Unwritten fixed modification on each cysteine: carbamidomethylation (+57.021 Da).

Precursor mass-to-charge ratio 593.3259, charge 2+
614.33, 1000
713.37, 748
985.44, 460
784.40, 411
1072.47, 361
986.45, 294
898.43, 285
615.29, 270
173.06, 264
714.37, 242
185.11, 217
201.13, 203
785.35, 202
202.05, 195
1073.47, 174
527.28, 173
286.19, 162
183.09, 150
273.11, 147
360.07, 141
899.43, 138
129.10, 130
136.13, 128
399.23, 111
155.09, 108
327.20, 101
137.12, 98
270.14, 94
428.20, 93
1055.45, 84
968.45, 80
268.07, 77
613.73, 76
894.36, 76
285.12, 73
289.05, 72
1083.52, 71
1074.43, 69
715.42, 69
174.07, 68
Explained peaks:
185.11  y1 +R(+10)
286.19  y2 +T
399.23  y3 +I
527.28  y4 +Q
614.33  y5 +S
713.37  y6 +V
784.40  y7 +A
898.43  y8 +N
985.44  y9 +S
1072.47  y10 +S
201.13  b2 +LS
268.07  y2-H2O
968.45  y9-NH3
1055.45  y10-NH3
183.09  b2-H2O
270.14  b3-H2O
173.06  a2
615.29  y5 iso1
714.37  y6 iso1
785.35  y7 iso1
899.43  y8 iso1
986.45  y9 iso1
1073.47  y10 iso1
Candidate: LSSNAVSQITR(+10) (confidence 0.99)
Theoretical neutral mass: 1184.6389 Da | Mass error: -1.4 ppm | Matched intensity: 78% | Bonds covered: 10 of 10 | Species: Homo sapiens | Neutral mass: 1184.637 Da

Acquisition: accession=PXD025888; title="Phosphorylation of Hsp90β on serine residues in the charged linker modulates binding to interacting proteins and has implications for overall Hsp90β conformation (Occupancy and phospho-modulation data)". The sample was obtained from Homo sapiens. Spectra were acquired on Orbitrap Fusion. Low-resolution MS/MS; allow 0.5 m/z on fragment masses.